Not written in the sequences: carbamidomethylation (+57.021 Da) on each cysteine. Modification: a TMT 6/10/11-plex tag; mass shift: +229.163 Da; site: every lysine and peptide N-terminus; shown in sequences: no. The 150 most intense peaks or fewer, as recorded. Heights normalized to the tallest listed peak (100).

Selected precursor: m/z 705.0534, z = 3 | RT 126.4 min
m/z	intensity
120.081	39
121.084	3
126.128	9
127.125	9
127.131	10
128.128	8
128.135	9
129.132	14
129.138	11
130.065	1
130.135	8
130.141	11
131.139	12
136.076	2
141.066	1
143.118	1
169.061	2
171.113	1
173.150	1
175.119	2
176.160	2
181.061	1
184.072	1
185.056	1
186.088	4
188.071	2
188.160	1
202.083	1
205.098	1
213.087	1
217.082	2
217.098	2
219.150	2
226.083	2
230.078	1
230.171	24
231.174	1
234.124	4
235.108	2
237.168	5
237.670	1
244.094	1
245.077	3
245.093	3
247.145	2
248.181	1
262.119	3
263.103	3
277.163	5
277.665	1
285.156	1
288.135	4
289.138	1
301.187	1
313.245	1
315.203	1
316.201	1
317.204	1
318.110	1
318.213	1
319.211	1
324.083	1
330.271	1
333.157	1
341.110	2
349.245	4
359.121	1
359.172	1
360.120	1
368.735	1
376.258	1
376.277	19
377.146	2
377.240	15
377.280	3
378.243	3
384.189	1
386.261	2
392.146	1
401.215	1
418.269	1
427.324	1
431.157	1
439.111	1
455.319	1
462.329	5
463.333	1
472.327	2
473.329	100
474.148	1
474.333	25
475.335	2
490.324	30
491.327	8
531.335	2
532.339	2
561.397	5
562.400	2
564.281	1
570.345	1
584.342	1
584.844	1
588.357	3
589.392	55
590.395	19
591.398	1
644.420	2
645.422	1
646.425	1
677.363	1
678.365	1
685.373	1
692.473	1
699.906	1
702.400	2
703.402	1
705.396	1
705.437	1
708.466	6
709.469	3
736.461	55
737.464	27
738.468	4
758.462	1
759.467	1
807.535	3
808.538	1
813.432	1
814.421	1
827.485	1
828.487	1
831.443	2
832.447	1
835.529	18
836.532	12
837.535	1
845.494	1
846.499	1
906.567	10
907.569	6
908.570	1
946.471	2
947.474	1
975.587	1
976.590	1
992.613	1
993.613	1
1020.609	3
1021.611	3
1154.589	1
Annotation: {"376.28": "y1 +K", "473.33": "y2 +P", "237.17": "y2²⁺", "588.36": "y3 +D", "702.40": "y4 +N", "831.44": "y5 +E", "946.47": "y6 +D", "377.24": "b1 +F", "490.32": "b2 +L", "589.39": "b3 +V", "736.46": "b4 +F", "835.53": "b5 +V", "906.57": "b6 +A", "1020.61": "b7 +N", "455.32": "y2-H2O", "570.35": "y3-H2O", "685.37": "y4-NH3", "813.43": "y5-H2O", "814.42": "y5-NH3", "349.25": "a1", "462.33": "a2", "561.40": "a3", "708.47": "a4", "807.54": "a5", "992.61": "a7", "143.12": "internal-VA-CO", "171.11": "internal-VA", "186.09": "internal-AN", "202.08": "internal-ND-CO", "213.09": "internal-DP", "217.08": "internal-DE-CO", "219.15": "internal-VF-CO", "226.08": "internal-EN-H2O", "230.08": "internal-ND", "234.12": "internal-NF-CO", "235.11": "internal-FD-CO", "244.09": "internal-EN", "245.08": "internal-DE", "247.15": "internal-VF", "262.12": "internal-NF", "263.10": "internal-FD", "285.16": "internal-VAN", "333.16": "internal-ANF", "341.11": "internal-DEN-H2O", "359.12": "internal-DEN", "377.15": "internal-NFD", "392.15": "internal-FDE", "474.15": "internal-DEND", "120.08": "immonium F", "230.17": "intact tag", "126.13": "reporter ion", "127.13": "reporter ion", "127.13": "reporter ion", "128.13": "reporter ion", "128.14": "reporter ion", "129.13": "reporter ion", "129.14": "reporter ion", "130.14": "reporter ion", "130.14": "reporter ion", "131.14": "reporter ion", "121.08": "immonium F isotope", "231.17": "intact tag isotope", "237.67": "y2²⁺ isotope", "377.28": "y1 isotope", "378.24": "b1 isotope", "463.33": "a2 isotope", "474.33": "y2 isotope", "475.34": "y2 2nd isotope", "491.33": "b2 isotope", "562.40": "a3 isotope", "590.40": "b3 isotope", "591.40": "b3 2nd isotope", "703.40": "y4 isotope", "709.47": "a4 isotope", "737.46": "b4 isotope", "738.47": "b4 2nd isotope", "808.54": "a5 isotope", "832.45": "y5 isotope", "836.53": "b5 isotope", "837.54": "b5 2nd isotope", "907.57": "b6 isotope", "908.57": "b6 2nd isotope", "947.47": "y6 isotope", "993.61": "a7 isotope", "1021.61": "b7 isotope"}
Proposed peptide: FLVFVANFDENDPK
Assignment confidence: 0.99
Mods: only the fixed ones
Calculated mass: 2112.1297 Da
Precursor mass error: +4.1 ppm
Backbone bonds with an ion: 13 of 13
Taxon: Mus musculus
Neutral mass: 2112.138 Da
Residues the ladder does not order: none
Looks chimeric with: STLINSLFLTDLYPER [z=3] - y1 175.12, y3 401.22, b3 531.34, y4 564.28, b4 644.42, y5 677.36, b5 758.46, b6 845.49

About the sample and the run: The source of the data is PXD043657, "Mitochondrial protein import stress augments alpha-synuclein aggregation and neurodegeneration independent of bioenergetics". The specimen is from Mus musculus. Sample conditions: material: spinal cord, Triton X-100 insoluble fraction; extract: 0.5% Triton X-100 insoluble fraction. The protease here was trypsin. Acquisition instrument: Orbitrap Fusion Lumos.